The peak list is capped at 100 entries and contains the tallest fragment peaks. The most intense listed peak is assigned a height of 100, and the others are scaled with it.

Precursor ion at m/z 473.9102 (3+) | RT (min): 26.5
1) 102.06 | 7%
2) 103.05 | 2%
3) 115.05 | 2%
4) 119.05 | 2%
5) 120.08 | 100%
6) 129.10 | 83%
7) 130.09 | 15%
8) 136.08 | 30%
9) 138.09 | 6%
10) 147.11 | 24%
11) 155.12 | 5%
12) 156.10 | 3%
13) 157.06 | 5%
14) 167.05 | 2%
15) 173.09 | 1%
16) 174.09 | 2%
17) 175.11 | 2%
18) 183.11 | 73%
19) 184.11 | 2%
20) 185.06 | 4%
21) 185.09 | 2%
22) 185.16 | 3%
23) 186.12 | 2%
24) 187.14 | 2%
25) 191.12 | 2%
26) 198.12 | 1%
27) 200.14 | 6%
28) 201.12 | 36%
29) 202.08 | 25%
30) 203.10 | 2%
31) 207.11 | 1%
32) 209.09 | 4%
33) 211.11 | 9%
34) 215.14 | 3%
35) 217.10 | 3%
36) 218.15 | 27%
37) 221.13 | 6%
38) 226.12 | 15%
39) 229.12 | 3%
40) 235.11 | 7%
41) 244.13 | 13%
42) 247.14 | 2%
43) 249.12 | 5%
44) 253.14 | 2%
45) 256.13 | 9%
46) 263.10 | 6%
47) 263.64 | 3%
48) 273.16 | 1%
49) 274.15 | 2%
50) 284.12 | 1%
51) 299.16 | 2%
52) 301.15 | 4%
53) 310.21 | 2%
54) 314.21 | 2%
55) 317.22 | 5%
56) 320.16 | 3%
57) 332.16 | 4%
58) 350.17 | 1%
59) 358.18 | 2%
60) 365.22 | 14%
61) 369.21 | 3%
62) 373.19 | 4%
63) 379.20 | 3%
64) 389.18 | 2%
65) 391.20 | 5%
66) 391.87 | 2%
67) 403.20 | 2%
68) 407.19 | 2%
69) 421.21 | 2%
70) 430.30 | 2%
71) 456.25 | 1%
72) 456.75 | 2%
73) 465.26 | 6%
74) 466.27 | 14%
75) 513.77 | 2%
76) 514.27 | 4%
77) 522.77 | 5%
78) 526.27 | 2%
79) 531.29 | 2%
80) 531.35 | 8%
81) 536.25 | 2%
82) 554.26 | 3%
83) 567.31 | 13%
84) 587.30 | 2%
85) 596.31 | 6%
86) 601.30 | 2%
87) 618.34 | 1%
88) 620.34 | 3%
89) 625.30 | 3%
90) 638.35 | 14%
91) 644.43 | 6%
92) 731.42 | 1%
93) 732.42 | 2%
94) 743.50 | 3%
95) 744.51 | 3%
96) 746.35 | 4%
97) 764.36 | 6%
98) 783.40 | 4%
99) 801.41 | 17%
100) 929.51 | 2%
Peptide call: EVFDKYATTFAK
Est. probability: 99%
Modifications: none
Formula: C67H98N14O20
Monoisotopic mass: 1418.7082 Da
Error: +0.4 ppm
Explained intensity: 77%
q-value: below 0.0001
From protein: Isocitrate dehydrogenase [NADP] (icd, B6EIM0)
Location: 279-290
Species: Aliivibrio salmonicida
Stretches of unproven order: E1-V2
Peak identities: 147.11 y1+, 218.15 y2+, 365.22 y3+, 183.11 y3++, 466.27 y4+, 567.31 y5+, 638.35 y6+, 801.41 y7+, 929.51 y8+, 465.26 y8++, 522.77 y9++, 596.31 y10++, 229.12 b2+, 129.10 y1-H2O+, 130.09 y1-NH3+, 200.14 y2-H2O+, 620.34 y6-H2O+, 783.40 y7-H2O+, 456.25 y8-H2O++, 456.75 y8-NH3++, 513.77 y9-H2O++, 587.30 y10-H2O++, 211.11 b2-H2O+, 358.18 b3-H2O+, 601.30 b5-H2O+, 301.15 b5-H2O++, 764.36 b6-H2O+, 102.06 a1+, 201.12 a2+, 173.09 internal-AT, 175.11 internal-TT-CO, 185.09 internal-TT-H2O, 203.10 internal-TT, 207.11 internal-YA-CO, 221.13 internal-TF-CO, 235.11 internal-YA, 244.13 internal-DK, 247.14 internal-VF, 249.12 internal-TF, 263.10 internal-FD, 320.16 internal-TFA, 332.16 internal-TTF-H2O, 350.17 internal-TTF, 391.20 internal-FDK, 407.19 internal-DKY, 421.21 internal-ATTF, 554.26 internal-FDKY, 120.08 immonium F, 136.08 immonium Y

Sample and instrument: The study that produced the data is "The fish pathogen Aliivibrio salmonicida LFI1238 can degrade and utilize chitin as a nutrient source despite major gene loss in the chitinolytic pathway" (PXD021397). Sample: Aliivibrio salmonicida LFI1238. The sample: strain: LFI1238; medium: minimal medium with 1% beta-chitin as sole carbon source; time: mid-exponential phase. The peptides result from digestion with trypsin. Instrument and fragmentation method: Q Exactive, HCD.